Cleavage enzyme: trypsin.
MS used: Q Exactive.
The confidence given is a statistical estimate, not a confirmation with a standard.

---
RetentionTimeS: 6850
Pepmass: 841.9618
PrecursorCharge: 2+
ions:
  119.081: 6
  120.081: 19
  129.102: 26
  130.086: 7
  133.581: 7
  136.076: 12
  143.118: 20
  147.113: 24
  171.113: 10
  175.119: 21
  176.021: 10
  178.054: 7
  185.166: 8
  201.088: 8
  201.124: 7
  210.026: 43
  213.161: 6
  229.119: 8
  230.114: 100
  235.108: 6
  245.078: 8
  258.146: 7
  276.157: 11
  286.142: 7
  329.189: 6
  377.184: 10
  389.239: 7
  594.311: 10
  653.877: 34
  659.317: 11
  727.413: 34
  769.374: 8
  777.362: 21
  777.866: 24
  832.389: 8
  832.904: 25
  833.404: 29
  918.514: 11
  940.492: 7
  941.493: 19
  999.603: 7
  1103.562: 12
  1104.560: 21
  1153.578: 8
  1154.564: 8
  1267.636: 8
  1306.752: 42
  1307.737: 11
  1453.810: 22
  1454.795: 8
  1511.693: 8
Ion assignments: 120.081 [Imm-F]; 129.102 [y1-H2O]; 130.086 [y1-NH3]; 147.113 [y1]; 230.114 [b2]; 258.146 [y2-H2O]; 276.157 [y2]; 377.184 [b3]; 389.239 [y3]; 653.877 [y11²⁺]; 727.413 [y12²⁺]; 1306.752 [y11]; 1453.810 [y12]
Possible identities:
1) TQFPTQHLVELIEK - high, 90%
Molecular formula: C77H123N19O23
Precursor error: +3.0 ppm
Share of listed intensity explained: 43%
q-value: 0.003
Observed mass: 1681.909 Da
Residues whose order the peaks leave open: T1-Q2, P4-L11